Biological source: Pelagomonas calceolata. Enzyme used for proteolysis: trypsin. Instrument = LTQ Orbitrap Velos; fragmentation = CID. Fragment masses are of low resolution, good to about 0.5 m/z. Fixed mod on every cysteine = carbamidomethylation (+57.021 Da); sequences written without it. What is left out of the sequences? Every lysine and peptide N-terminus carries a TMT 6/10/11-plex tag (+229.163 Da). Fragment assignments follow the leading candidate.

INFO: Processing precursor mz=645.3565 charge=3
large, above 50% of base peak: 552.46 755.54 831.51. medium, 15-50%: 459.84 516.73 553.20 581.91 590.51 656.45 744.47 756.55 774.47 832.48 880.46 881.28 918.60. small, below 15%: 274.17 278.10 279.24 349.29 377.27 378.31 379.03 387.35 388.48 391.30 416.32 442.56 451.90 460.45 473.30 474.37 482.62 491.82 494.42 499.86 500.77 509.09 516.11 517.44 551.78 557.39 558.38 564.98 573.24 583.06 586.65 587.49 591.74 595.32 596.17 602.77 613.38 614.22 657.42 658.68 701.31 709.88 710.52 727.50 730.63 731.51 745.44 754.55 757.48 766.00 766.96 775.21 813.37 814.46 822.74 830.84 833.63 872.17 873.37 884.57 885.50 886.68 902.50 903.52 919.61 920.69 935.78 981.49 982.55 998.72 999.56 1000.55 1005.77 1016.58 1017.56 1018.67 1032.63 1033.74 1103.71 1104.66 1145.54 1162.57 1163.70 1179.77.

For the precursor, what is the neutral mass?
1933.048 Da, i.e. (m/z − 1.00728) × 3.

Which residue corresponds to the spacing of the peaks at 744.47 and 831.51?
The spacing of 87.04 matches serine (S), whose residue mass is 87.03.

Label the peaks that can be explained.
274.17 (y2); 378.31 (b5²⁺); 387.35 (y3); 388.48 (y3 13C); 416.32 (y7²⁺); 451.90 (y8²⁺); 459.84 (b6²⁺); 509.09 (y9²⁺); 516.73 (b7²⁺); 552.46 (b8²⁺); 557.39 (b3); 558.38 (b3 13C); 590.51 (y10²⁺); 596.17 (b9²⁺); 613.38 (y5-NH3); 656.45 (b4); 657.42 (b4 13C); 744.47 (y6); 745.44 (y6 13C); 755.54 (b5); 756.55 (b5 13C); 774.47 (b12²⁺); 830.84 (b13²⁺); 831.51 (y7); 832.48 (y7 13C); 880.46 (b14²⁺); 902.50 (y8); 903.52 (y8 13C); 918.60 (b6); 919.61 (b6 13C); 1016.58 (y9); 1017.56 (y9 13C); 1032.63 (b7); 1033.74 (b7 13C); 1103.71 (b8); 1104.66 (b8 13C)

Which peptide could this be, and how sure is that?
VLDVVYNASNNELVR (prob. 99%)